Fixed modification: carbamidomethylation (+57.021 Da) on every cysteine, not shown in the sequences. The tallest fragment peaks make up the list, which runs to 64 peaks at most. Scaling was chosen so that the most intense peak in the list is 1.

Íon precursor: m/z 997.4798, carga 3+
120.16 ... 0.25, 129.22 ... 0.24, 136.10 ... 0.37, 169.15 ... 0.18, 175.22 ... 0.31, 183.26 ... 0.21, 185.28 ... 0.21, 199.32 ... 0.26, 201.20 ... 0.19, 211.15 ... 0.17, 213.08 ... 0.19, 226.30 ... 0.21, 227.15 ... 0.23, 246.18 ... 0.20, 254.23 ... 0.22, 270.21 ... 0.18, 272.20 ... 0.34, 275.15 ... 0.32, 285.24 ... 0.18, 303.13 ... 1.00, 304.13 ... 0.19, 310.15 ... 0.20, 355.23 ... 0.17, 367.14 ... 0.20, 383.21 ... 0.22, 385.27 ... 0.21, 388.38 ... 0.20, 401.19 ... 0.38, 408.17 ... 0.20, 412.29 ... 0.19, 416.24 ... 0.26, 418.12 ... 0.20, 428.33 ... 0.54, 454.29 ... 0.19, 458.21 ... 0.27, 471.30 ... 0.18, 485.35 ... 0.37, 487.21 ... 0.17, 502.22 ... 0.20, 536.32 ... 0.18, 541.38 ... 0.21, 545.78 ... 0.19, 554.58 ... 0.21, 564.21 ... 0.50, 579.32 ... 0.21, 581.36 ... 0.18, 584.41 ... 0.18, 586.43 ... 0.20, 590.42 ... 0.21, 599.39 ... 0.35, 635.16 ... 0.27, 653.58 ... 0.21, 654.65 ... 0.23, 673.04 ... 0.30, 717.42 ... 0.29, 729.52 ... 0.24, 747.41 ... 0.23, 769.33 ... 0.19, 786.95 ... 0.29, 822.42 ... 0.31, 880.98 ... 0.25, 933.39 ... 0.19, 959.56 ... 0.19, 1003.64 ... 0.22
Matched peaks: 120.16 is immonium F; 136.10 is immonium Y; 175.22 is y1; 285.24 is y2-H2O; 303.13 is y2; 418.12 is y3; 454.29 is b4; 564.21 is b10 2+; 599.39 is b11 2+; 673.04 is b12 2+; 729.52 is b13 2+ or y6-H2O; 747.41 is y6; 786.95 is b14 2+; 822.42 is b15 2+; 933.39 is y16 2+; 959.56 is y8
Candidate sequences:
- RVPTPHTSYSAFLDAVCELVEEADQR 90%
Chemical formula: C129H200N36O44S
Calculated monoisotopic mass: 2989.4240 Da
Precursor mass error: -2.1 ppm
Matched intensity: 32%
Bond coverage: 11 of 25
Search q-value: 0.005
Precursor neutral mass: 2989.418 Da
Residues whose order the peaks leave open: R1-T4, P5-S10, L13-D14, V16-E18, L19-V20, E21-A23

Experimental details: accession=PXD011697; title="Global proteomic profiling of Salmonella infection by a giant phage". Sample organism: Salmonella phage SPN3US. Experimental condition: material: cells; medium: M9CA medium with glucose. The digestion used trypsin. The instrument in this experiment was Orbitrap Fusion Lumos. MS2 resolution: low (0.5 m/z tolerance).